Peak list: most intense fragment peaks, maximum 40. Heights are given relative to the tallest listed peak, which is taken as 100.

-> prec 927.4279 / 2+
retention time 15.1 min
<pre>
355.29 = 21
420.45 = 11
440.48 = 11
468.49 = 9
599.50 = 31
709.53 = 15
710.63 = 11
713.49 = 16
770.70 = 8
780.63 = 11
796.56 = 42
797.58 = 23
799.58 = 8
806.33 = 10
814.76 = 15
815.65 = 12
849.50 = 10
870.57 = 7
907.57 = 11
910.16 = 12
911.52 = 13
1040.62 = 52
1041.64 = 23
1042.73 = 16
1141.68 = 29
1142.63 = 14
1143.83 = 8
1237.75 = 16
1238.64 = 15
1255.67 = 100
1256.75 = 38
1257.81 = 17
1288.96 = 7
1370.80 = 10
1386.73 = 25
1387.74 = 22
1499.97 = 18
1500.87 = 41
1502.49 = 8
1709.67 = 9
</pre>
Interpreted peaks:
y3 +C[+57.0215]IK 420.45
y5 +C[+57.0215]E 709.53
y6 +S 796.56
y8 +DE 1040.62
y9 +T 1141.68
y10 +N 1255.67
y11 +M 1386.73
y12 +L 1499.97
y14++ +LQ 870.57
b3 +LLQ 355.29
b4 +L 468.49
b5 +M 599.50
b6 +N 713.49
y7-H2O 907.57
y10-H2O 1237.75
a4 440.48
y13++ or b7 814.76
y8 isotope 1041.64
y9 isotope 1142.63
y10 isotope 1256.75
y11 isotope 1387.74
Interpretation: LLQLMNTDESC[+57.0215]EC[+57.0215]IK
ID confidence: secure
Molecular formula: C75H128N20O28S3
Precursor mass error: +2.3 ppm
Explained intensity: 68%
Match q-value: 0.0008
Precursor neutral mass: 1852.841 Da

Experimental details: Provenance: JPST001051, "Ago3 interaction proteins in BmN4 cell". Sample from Bombyx mori. Sample details: strain: BmN4; material: cell lysate; extract: anti-Ago3 immunoprecipitate. Proteins were proteolysed with trypsin. MS2 spectra: CID, acquired on LTQ Orbitrap Velos. Fragment masses are of low resolution, good to about 0.5 m/z.